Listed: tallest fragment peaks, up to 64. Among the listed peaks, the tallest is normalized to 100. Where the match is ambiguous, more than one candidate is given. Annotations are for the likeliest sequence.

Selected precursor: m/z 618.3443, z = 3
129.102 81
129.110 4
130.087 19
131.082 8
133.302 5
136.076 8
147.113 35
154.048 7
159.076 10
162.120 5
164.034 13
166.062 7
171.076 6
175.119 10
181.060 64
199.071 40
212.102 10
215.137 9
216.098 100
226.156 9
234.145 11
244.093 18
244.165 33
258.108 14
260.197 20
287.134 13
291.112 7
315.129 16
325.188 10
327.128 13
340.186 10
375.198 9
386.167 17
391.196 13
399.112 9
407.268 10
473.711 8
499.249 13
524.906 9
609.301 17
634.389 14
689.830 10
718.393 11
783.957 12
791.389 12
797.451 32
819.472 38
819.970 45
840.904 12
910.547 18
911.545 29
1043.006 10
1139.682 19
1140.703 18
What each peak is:
129.102	y1-H2O
130.087	y1-NH3
136.076	Imm-Y
147.113	y1
199.071	b2-NH3
216.098	b2
258.108	int(AAD)
260.197	y2
287.134	b3
315.129	int(ADQ)
386.167	int(QAAD)
391.196	int(LYN)
407.268	y3
634.389	y5
783.957	y13^2+
797.451	y6
819.472	y14^2+
819.970	y14^2+ 13C
910.547	y7
1139.682	y9
First choice: SQAADQITKLYNLFLK
Confidence: very strong, 99%
Formula: C85H137N21O25
Explained intensity: 56%
From protein: Succinate--CoA ligase [GDP-forming] subunit beta, mitochondrial (SUCLG2, Q96I99)
Protein positions: 219-234
Species: Homo sapiens
Measured neutral mass: 1852.011 Da

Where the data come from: The sample under study is from Homo sapiens. Sample conditions: material: colon mucosa biopsy (sigmoid); clinical group: healthy control; method: nanoLC C18, Q Exactive Plus, positive DDA, label-free. The protein sample was treated with trypsin for digestion. Method used for fragmentation: HCD.